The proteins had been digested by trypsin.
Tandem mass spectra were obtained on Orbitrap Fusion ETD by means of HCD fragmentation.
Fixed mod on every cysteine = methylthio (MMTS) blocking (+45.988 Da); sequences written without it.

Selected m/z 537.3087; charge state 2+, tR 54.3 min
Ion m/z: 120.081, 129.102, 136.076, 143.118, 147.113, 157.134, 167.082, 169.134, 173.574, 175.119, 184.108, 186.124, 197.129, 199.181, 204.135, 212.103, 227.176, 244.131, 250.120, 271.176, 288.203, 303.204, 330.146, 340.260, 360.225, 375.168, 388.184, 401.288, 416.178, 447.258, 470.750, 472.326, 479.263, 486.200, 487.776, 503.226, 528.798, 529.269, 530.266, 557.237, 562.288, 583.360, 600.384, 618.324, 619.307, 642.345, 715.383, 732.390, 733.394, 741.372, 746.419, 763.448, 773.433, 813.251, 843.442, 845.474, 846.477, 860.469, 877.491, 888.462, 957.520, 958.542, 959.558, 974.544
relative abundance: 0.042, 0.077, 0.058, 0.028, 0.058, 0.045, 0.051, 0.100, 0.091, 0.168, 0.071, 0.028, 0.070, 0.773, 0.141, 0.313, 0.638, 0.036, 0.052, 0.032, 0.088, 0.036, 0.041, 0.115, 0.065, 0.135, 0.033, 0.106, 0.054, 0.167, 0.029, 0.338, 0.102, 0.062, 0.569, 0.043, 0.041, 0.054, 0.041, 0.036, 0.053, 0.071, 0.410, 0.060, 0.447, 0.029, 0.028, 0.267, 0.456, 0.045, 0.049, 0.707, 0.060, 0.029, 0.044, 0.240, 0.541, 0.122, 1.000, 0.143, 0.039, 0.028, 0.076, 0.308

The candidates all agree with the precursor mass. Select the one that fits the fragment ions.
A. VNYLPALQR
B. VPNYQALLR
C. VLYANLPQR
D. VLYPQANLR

The answer is VPNYQALLR, option B.

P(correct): 99%
Ion assignments: Imm-Y 136.076, a2 169.134, y1 175.119, internal-PN-28 184.108, b2 197.129, internal-LL-28 199.181, internal-PN 212.103, internal-LL 227.176, y2-17 271.176, y2 288.203, internal-PNY 375.168, y3 401.288, y4 472.326, y8-17(2+) 479.263, y8(2+) 487.776, internal-PNYQ 503.226, parent-17(2+) 528.798, y5-17 583.360, y5 600.384, y6-17 746.419, y6 763.448, y7-17 860.469, y7 877.491, y8-17 957.520, y8 974.544